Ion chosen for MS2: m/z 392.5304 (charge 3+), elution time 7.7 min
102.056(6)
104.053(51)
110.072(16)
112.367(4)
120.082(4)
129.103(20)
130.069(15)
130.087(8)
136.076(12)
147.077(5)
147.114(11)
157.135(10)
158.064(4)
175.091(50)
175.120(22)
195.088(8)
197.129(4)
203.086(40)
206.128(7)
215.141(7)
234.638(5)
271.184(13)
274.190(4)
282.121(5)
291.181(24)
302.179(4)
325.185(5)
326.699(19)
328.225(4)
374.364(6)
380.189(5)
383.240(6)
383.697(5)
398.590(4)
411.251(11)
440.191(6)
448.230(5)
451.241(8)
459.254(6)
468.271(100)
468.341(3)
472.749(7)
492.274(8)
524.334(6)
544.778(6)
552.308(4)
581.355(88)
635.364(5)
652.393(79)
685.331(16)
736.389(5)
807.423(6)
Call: SSGHASPEYLK
ID confidence: probable, 90%
Error: +6.4 ppm | Protein match: Beta-lactamase superfamily domain protein (DEACI_4043, A0A8S0X7D2) | Position in protein: 380-390 | Organism: Acididesulfobacillus acetoxydans | Observed mass: 1174.569 Da | Order not shown by the fragments: S2-G3, E8-L10
Ion assignments:
147.114	y1
552.308	y4
325.185	y5^2
736.389	y6
807.423	y7
472.749	y8^2
544.778	y10^2
440.191	b5
129.103	y1-H2O
130.087	y1-NH3
147.077	a2
102.056	immonium E
110.072	immonium H
136.076	immonium Y
Likely co-fragmented peptide: MAIGHVR, charge 2, m/z 392.22; its peaks: y1 175.120, b2 203.086, y2 274.190, y3 411.251, y4 468.271, y5 581.355, y6 652.393

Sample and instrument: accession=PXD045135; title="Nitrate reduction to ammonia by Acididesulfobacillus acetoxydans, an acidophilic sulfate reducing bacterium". This sample is of Acididesulfobacillus acetoxydans origin. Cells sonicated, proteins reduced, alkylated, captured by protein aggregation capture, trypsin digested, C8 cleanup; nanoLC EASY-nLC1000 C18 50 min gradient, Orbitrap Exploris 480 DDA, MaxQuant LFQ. The sample: strain: DSM 29876; material: cells; medium: anoxic basal medium with glycerol and yeast extract; time: mid-exponential phase; treatment: nitrate as electron acceptor (20 mM nitrate). Proteins were subjected to digestion with trypsin. The fragmentation method was HCD, and the measurements were made on Orbitrap Exploris 480.